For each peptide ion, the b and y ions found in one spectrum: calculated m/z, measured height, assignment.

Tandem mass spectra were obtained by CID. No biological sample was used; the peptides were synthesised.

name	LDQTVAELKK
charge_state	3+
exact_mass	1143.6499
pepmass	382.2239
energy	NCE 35
#m/e;Relative intensity;assignment
138.108;1;y2^2
147.113;1;y1
229.118;49;b2
275.208;3;y2
294.689;1;y5^2
357.177;5;b3
388.292;9;y3
458.777;100;y8^2
499.779;12;b9^2
557.293;8;b5
588.372;35;y5
628.330;2;b6
687.440;5;y6
757.373;2;b7
788.488;5;y7
870.457;1;b8

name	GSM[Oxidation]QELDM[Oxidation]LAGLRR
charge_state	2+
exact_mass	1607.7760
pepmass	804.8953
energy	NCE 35
#m/e;Relative intensity;assignment
292.096;4;b3
331.220;2;y2
416.745;20;y7^2
420.155;4;b4
444.304;2;y3
501.326;5;y4
530.800;15;y9^2
549.197;10;b5
572.363;5;y5
595.322;5;y10^2
659.351;19;y11^2
662.281;13;b6
685.447;7;y6
717.839;5;b13^2
732.869;21;y12^2
776.385;24;y13^2
777.308;79;b7
832.482;100;y7
924.344;2;b8
947.509;8;y8
1037.428;2;b9
1060.593;4;y9
1108.465;4;b10
1165.486;3;b11
1189.636;2;y10
1278.570;3;b12
1317.694;10;y11
1434.672;8;b13
1464.730;1;y12

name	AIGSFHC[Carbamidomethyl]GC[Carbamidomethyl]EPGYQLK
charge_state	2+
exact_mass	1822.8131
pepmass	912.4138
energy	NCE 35
#m/e;Relative intensity;assignment
260.197;1;y2
329.182;1;b4
388.255;4;y3
415.684;1;b8^2
476.250;1;b5
497.737;1;y8^2
526.247;1;y9^2
551.319;3;y4
560.221;2;b10^2
606.263;1;y10^2
608.340;3;y5
608.747;3;b11^2
613.309;18;b6
637.258;2;b12^2
674.792;30;y11^2
705.393;100;y6
718.790;5;b13^2
748.326;16;y12^2
773.340;21;b7
782.819;21;b14^2
791.842;15;y13^2
820.353;74;y14^2
830.361;10;b8
834.436;8;y7
839.361;14;b15^2
876.895;11;y15^2
990.392;12;b9
994.466;6;y8
1051.488;41;y9
1119.435;96;b10
1211.518;51;y10
1216.487;3;b11
1273.509;5;b12
1348.577;25;y11
1436.572;19;b13
1495.646;3;y12
1564.631;13;b14
1582.678;1;y13
1639.699;3;y14
1677.715;7;b15

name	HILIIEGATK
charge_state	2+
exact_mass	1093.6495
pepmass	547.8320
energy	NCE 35
#m/e;Relative intensity;assignment
251.150;48;b2
295.705;1;b5^2
309.676;1;y6^2
319.198;1;y3
360.226;1;b6^2
364.234;8;b3
366.219;1;y7^2
388.737;1;b7^2
422.761;1;y8^2
424.255;1;b8^2
474.779;1;b9^2
477.318;8;b4
479.303;1;y9^2
505.262;6;y5
590.402;3;b5
618.346;17;y6
719.445;6;b6
731.430;30;y7
776.466;2;b7
844.514;100;y8
847.504;6;b8
948.551;4;b9
957.598;21;y9

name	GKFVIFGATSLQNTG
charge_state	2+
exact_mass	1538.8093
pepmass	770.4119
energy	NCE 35
#m/e;Relative intensity;assignment
291.130;5;y3
333.192;2;b3
375.221;1;b7^2
419.188;9;y4
432.261;27;b4
461.263;1;b9^2
532.273;7;y5
545.345;76;b5
561.321;1;b11^2
619.305;16;y6
625.351;6;b12^2
682.372;28;b13^2
692.413;58;b6
720.352;38;y7
732.896;80;b14^2
749.434;19;b7
791.389;6;y8
820.472;59;b8
848.411;44;y9
921.519;39;b9
995.479;100;y10
1008.551;13;b10
1108.563;34;y11
1121.635;26;b11
1207.632;2;y12
1249.694;37;b12
1354.700;5;y13
1363.737;3;b13

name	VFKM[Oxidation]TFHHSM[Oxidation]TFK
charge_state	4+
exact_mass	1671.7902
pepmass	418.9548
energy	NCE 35
#m/e;Relative intensity;assignment
147.113;1;y1
147.594;1;y2^2
188.123;1;b3^2
198.118;1;y3^2
247.144;3;b2
256.123;1;y6^3
261.641;1;b4^2
271.636;1;y4^2
294.181;1;y2
301.810;1;y7^3
303.155;1;b7^3
312.165;1;b5^2
315.152;2;y5^2
348.841;1;b8^3
350.832;1;y8^3
375.239;1;b3
377.852;1;b9^3
383.681;4;y6^2
384.515;1;y9^3
385.699;1;b6^2
395.229;3;y3
433.527;1;y10^3
452.211;11;y7^2
454.228;1;b7^2
460.546;1;b11^3
509.569;3;b12^3
522.274;1;b4
522.758;3;b8^2
525.248;1;y12^3
525.745;100;y8^2
542.264;1;y4
566.274;1;b9^2
576.269;2;y9^2
623.322;1;b5
629.296;2;y5
639.792;1;b10^2
649.786;4;y10^2
690.315;2;b11^2
766.355;1;y6
770.391;1;b6
903.414;1;y7
907.449;1;b7
1044.508;1;b8
1151.530;1;y9

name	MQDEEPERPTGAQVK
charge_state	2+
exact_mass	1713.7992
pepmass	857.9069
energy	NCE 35
#m/e;Relative intensity;assignment
246.181;2;y2
260.106;4;b2
350.703;1;y7^2
374.240;11;y3
375.133;12;b3
428.754;1;y8^2
445.277;2;y4
493.275;1;y9^2
502.298;8;y5
504.176;9;b4
508.211;1;b8^2
541.801;12;y10^2
556.737;1;b9^2
603.346;2;y6
606.323;18;y11^2
607.261;3;b10^2
633.218;14;b5
635.772;1;b11^2
670.844;80;y12^2
671.291;80;b12^2
700.399;27;y7
728.357;42;y13^2
730.271;2;b6
735.320;28;b13^2
784.854;29;b14^2
792.387;9;y14^2
985.543;3;y9
1015.415;29;b8
1082.595;100;y10
1112.468;1;b9
1211.638;19;y11
1213.515;11;b10
1270.537;4;b11
1340.680;6;y12
1341.574;18;b12
1455.707;14;y13
1469.633;21;b13
1568.701;16;b14
1583.766;1;y14

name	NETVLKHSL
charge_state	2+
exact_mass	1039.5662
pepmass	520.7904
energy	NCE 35
#m/e;Relative intensity;assignment
219.134;17;y2
242.648;2;y4^2
244.093;43;b2
299.190;1;y5^2
343.198;1;b6^2
345.140;15;b3
348.724;1;y6^2
356.193;31;y3
399.248;35;y7^2
411.727;8;b7^2
444.209;7;b4
455.243;100;b8^2
484.288;28;y4
557.293;9;b5
597.372;57;y5
685.388;3;b6
696.440;41;y6
797.488;75;y7
822.447;4;b7
909.479;1;b8
926.531;1;y8